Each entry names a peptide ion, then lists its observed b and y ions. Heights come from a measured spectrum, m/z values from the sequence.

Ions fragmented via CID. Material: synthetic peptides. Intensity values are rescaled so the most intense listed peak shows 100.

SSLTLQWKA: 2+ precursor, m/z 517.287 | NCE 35
175.071 5 b2
218.150 9 y2
288.155 7 b3
323.190 1 y5++
373.713 2 y6++
389.203 19 b4
404.229 24 y3
430.255 17 y7++
472.764 100 b8++
473.771 10 y8++
502.287 40 b5
532.288 17 y4
630.346 30 b6
645.372 18 y5
746.420 37 y6
816.425 42 b7
859.504 15 y7
944.520 4 b8
946.536 1 y8

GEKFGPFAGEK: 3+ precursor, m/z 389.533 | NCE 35
147.113 3 y1
158.087 1 b3++
167.092 1 y3++
187.071 19 b2
202.611 7 y4++
260.132 2 b5++
276.145 3 y5++
276.155 3 y2
308.658 10 b6++
315.166 8 b3
324.671 25 y6++
333.177 40 y3
353.182 7 y7++
382.192 7 b7++
404.214 67 y4
417.711 8 b8++
426.716 11 y8++
446.222 1 b9++
462.235 3 b4
490.764 100 y9++
519.256 13 b5
551.282 20 y5
555.285 4 y10++
616.309 1 b6
648.335 3 y6
705.357 1 y7
763.377 3 b7
834.414 1 b8
852.425 2 y8
891.436 1 b9

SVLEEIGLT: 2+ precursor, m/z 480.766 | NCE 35
187.108 49 b2
233.150 1 y2
290.171 4 y3
300.192 12 b3
403.255 12 y4
429.234 17 b4
532.298 14 y5
558.277 6 b5
661.340 12 y6
671.361 17 b6
728.383 2 b7
774.424 100 y7
841.467 4 b8
873.493 1 y8